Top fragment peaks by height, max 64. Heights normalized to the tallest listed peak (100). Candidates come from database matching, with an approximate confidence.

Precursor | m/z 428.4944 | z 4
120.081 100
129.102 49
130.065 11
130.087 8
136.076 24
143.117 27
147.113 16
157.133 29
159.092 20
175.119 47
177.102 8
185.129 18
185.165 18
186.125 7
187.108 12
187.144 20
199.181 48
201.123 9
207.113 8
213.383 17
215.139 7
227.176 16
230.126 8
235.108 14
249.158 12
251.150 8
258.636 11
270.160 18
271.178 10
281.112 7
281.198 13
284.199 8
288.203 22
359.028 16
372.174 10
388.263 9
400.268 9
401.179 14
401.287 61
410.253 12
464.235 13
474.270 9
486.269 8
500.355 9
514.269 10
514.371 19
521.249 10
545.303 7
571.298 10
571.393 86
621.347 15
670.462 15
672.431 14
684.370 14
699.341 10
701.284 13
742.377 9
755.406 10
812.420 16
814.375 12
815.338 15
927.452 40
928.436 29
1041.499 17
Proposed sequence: ILDRGEAGDNVGILLR
Conf.: 99%
Other possibilities: n/a
Explained intensity: 38%
Bonds covered: 11 of 15
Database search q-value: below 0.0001
Observed mass: 1709.948 Da
Order not shown by the fragments: D3-E6
Fragment annotation:
mz,ion
571.393,y5+
401.287,y3+
199.181,a2+
175.119,y1+
927.452,b9+
288.203,y2+
514.371,y4+
1041.499,b10+
227.176,b2+
812.420,b8+
670.462,y6+
684.370,b6+
464.235,b9++
521.249,b10++
755.406,b7+
271.178,y2-NH3+
284.199,int(GIL)

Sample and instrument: The sample analysed here came from Maribacter sp. MAR_2009_72. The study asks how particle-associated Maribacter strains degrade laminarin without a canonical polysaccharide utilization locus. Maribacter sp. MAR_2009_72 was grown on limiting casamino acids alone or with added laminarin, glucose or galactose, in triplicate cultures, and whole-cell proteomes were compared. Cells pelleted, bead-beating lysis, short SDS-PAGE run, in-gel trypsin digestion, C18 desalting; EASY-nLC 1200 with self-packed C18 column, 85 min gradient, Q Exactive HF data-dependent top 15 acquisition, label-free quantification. Recorded for this sample: strain: MAR_2009_72 (DSM 29384); material: cells; medium: HaHa_100V with 0.3 g/L casamino acids; treatment: galactose; dose: 2 g/L; time: harvest at OD600 0.25. Digestion enzyme: trypsin. For these measurements the instrument was Q Exactive HF and fragmentation was done by HCD.